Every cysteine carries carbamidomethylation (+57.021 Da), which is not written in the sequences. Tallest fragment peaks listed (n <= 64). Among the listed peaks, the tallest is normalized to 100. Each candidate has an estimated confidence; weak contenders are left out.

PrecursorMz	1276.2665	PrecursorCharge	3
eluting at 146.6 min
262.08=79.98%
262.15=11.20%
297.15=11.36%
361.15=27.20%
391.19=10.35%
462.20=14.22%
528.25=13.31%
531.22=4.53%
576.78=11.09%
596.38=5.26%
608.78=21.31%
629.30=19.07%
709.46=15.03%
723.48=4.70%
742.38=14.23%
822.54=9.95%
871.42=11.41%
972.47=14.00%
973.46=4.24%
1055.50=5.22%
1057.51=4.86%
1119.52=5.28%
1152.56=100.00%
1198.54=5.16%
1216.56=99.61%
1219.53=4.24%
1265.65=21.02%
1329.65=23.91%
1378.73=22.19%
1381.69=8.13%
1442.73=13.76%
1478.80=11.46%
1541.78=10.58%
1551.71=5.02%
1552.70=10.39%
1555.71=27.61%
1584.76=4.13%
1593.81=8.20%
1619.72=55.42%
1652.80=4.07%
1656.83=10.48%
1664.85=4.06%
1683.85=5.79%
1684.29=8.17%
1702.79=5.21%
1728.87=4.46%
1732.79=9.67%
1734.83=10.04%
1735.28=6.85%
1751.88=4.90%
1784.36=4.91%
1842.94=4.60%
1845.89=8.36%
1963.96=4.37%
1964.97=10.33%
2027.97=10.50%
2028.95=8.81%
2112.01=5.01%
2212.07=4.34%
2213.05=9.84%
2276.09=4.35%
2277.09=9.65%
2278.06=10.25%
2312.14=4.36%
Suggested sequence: NM(ox)VTSLDDGDFAGLVTFGENADVLLPM(ox)TEITHESR
Confidence: 99%
PTMs: oxidation on M2 and oxidation on M27 | Formula: C163H256N42O60S2 | Monoisotopic mass: 3825.7713 Da | Mass error: +1.7 ppm | Intensity explained: 64% | Bond coverage: 17 of 34 | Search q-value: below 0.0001 | From protein: VWFA domain-containing protein (MEDL_41568, A0A8S3T3Z8) | Location: 254-288 | Taxon: Mytilus edulis
Peak labels: b2 at 262.08 | y2 at 262.15 | b3-CH4SO at 297.15 | b3 at 361.15 | y3 at 391.19 | b4 at 462.20 | y4 at 528.25 | b5-H2O at 531.22 | y10-CH4SO^2 at 576.78 | y10^2 at 608.78 | y5 at 629.30 | y6 at 742.38 | y7 at 871.42 | y8 at 972.47 | y10-CH4SO at 1152.56 | y10-H2O at 1198.54 | y10 at 1216.56 | y11 at 1329.65 | y12-CH4SO at 1378.73 | y12 at 1442.73 | y13 at 1541.78 | b15 at 1551.71 | y14 at 1656.83 | y18-CH4SO at 1963.96 | y18 at 2027.97 | y20-CH4SO at 2212.07 | y20 at 2276.09 | y20 iso1 at 2277.09

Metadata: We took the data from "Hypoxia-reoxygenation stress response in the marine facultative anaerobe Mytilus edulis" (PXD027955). The sample was sourced from Mytilus edulis. The sample: material: digestive gland mitochondria; extract: phosphoprotein enrichment; treatment: hypoxia-reoxygenation (10 min anoxia, 15 min reoxygenation). Enzyme: trypsin. The instrument was Q Exactive.